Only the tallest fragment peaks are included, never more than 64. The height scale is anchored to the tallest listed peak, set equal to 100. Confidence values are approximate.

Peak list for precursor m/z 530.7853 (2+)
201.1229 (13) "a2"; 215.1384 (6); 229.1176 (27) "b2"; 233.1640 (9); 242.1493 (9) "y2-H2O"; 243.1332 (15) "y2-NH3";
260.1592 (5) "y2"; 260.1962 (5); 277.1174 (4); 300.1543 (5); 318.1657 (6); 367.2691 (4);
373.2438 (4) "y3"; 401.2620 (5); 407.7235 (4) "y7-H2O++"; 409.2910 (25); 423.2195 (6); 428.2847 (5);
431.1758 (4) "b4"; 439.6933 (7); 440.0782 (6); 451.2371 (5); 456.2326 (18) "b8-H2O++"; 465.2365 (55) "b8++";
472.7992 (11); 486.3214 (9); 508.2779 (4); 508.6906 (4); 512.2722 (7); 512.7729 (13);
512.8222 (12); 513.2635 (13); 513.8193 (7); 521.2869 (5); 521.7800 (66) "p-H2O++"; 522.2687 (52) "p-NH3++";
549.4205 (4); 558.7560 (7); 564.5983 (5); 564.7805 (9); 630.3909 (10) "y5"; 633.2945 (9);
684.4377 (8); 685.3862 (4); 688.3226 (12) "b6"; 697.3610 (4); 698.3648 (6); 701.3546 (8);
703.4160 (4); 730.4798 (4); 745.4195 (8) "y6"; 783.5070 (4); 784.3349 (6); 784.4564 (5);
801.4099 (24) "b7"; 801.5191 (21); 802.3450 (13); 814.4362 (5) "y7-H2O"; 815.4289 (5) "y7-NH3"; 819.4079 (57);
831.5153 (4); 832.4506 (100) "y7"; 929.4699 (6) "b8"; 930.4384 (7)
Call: VESDTRIQL, probability 99%
Calculated mass: 1059.5560 Da; Explained intensity: 54%; Bonds covered: 6 of 8; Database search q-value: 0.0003; Stretches of unproven order: V1-E2, T5-R6

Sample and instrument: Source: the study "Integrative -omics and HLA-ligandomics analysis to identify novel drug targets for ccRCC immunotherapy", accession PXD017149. The specimen is from Homo sapiens. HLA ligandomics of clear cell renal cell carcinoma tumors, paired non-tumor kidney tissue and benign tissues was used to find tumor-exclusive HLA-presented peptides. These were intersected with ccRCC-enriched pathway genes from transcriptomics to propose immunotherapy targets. There was no protease digestion in this experiment. Setup: LTQ Orbitrap, CID.